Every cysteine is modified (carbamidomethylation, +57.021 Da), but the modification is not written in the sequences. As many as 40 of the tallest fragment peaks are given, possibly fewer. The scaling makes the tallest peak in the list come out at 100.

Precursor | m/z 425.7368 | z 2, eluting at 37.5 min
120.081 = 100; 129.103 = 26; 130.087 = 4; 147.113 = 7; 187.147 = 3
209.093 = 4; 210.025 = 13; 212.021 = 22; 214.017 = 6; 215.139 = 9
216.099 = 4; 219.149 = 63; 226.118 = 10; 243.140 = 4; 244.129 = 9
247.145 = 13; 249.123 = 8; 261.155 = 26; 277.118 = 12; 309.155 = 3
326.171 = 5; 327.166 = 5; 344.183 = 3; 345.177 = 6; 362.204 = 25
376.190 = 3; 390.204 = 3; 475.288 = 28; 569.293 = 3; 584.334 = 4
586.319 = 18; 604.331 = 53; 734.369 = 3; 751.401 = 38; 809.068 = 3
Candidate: VFELTNK [0.99]
PTMs: none | Calculated monoisotopic mass: 849.4596 Da | Precursor mass error: -0.7 ppm | Backbone bonds with an ion: 6 of 6 | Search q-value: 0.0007 | Precursor neutral mass: 849.459 Da | Stretches of unproven order: none
Labelled peaks: Imm-F = 120.081, y1-H2O = 129.103, y1-NH3 = 130.087, y1 = 147.113, int(LT) = 215.139, int(TN) = 216.099, a2 = 219.149, y2-NH3 = 244.129, b2 = 247.145, int(FE-CO) = 249.123, y2 = 261.155, int(FE) = 277.118, int(ELT-H2O) = 326.171, int(ELT) = 344.183, y3-NH3 = 345.177, y3 = 362.204, b3 = 376.190, int(FEL) = 390.204, y4 = 475.288, y5-H2O = 586.319, y5 = 604.331, y6-NH3 = 734.369, y6 = 751.401

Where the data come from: The digesting enzyme was trypsin. Spectra from Q Exactive, fragmentation method HCD.